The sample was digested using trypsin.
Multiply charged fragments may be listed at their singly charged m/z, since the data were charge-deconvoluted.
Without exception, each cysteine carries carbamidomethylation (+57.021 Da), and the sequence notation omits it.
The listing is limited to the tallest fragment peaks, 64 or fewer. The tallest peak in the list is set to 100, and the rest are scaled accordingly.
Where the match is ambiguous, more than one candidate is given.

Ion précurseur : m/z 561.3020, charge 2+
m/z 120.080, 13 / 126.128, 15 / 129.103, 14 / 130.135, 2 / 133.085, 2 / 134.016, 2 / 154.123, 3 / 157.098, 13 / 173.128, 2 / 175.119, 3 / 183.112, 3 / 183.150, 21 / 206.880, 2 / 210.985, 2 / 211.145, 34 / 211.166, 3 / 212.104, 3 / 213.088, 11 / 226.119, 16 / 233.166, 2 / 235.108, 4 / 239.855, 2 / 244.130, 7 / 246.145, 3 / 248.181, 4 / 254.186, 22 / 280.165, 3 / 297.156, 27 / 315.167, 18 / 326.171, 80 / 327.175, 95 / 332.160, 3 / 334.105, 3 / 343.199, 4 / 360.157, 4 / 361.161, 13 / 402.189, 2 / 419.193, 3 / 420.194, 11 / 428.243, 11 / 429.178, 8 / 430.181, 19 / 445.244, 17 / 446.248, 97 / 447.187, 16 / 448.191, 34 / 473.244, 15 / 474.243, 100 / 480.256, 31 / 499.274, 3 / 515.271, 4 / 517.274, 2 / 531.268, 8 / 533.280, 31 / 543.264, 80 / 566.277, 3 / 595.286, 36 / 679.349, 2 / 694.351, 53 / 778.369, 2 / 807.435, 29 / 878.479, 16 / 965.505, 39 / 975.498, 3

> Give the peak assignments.
175.119  y_1 +R
480.256  y_4 +GTF
595.286  y_5 +D
694.351  y_6 +V
807.435  y_7 +L
878.479  y_8 +A
965.505  y_9 +S
157.098  b_1 +(carb)-L
244.130  b_2 +S
315.167  b_3 +A
226.119  b_2-H2O
297.156  b_3-H2O
129.103  a_1
120.080  imm F

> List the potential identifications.
(carb)-LSALVDGTFR
Confidence in the match: 90%

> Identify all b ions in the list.
b1, b2 and b3.